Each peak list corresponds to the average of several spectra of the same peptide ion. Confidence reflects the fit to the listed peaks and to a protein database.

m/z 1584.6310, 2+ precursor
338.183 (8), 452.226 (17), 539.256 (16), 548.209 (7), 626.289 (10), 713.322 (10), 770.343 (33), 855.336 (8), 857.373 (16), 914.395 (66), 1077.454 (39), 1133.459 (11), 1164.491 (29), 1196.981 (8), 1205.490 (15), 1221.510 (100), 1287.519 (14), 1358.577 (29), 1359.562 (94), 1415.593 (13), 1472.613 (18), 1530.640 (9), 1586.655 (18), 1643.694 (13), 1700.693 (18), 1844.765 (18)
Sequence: YGSGGSSYGSGGGSYGSGGGGGGHGSYGSGSSSGGYR (confident, 99%)
Modifications: none; Theoretical neutral mass: 3167.2474 Da; Protein match: Keratin, type II cytoskeletal 1 (KRT1, P04264); Position in protein: 552-588; Species: Homo sapiens; Order not shown by the fragments: Y1-Y8, G9-S10, G11-Y15, G16-S17, Y36-R37
Assignments: 338.183 [y2], 452.226 [y4], 539.256 [y5], 626.289 [y6], 713.322 [y7], 770.343 [y8], 857.373 [y9], 914.395 [y10], 1077.454 [y11], 1133.459 [y27 2+], 1164.491 [y12], 1196.981 [y29-NH3 2+], 1205.490 [y29 2+], 1221.510 [y13], 1358.577 [y14], 1415.593 [y15], 1472.613 [y16], 1586.655 [y18], 1700.693 [y20], 1844.765 [y22]

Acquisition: Material from Homo sapiens was analysed. The fragments were produced by HCD.